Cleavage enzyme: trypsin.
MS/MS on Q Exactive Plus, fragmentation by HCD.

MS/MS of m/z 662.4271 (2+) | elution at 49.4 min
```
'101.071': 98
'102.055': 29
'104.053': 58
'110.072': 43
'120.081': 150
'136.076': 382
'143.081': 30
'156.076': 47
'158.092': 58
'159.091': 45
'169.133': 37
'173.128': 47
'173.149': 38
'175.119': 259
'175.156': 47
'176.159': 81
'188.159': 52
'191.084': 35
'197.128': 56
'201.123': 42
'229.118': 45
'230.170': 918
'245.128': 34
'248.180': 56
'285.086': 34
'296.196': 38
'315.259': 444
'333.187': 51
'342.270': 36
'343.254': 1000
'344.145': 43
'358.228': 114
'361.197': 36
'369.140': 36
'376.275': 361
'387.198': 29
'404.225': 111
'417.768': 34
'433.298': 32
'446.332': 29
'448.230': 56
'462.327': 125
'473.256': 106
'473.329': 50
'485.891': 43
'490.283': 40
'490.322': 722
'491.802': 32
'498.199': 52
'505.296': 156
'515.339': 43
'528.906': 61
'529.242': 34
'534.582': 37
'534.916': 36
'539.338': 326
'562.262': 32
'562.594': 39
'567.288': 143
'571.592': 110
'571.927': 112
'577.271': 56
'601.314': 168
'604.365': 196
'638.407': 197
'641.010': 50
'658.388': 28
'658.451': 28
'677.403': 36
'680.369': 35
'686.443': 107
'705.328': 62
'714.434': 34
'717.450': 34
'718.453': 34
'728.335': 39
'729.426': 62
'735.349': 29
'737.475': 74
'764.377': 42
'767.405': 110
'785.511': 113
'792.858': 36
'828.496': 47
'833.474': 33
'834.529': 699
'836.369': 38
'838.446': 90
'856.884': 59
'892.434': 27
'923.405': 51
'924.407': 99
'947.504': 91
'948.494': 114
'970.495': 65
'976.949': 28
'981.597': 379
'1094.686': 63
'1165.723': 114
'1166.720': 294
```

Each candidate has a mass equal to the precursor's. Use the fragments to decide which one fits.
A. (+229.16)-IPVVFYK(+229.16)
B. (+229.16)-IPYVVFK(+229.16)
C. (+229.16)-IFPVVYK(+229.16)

Candidate C, (+229.16)-IFPVVYK(+229.16).

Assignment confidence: 0.99
Peak identities: 343.254: b1, 230.170: intact tag, 490.322: b2, 834.529: y5, 315.259: a1, 136.076: imm Y, 981.597: y6, 376.275: y1, 539.338: y2, 638.407: y3, 120.081: imm F, 462.327: a2, 785.511: b5, 686.443: b4, 737.475: y4, 197.128: int. PV, 296.196: int. PVV, 169.133: int. PV-28, 245.128: int. FP, 417.768: y5^2, 658.451: a4
Likely also present: (+229.16)-QFVIDDLSMQESWR [z=3] - 175.119: y1, 361.197: y2, 448.230: y3, 505.296: b2, 577.271: y4, 604.365: b3, 705.328: y5, 717.450: b4, 836.369: y6, 923.405: y7, 947.504: b6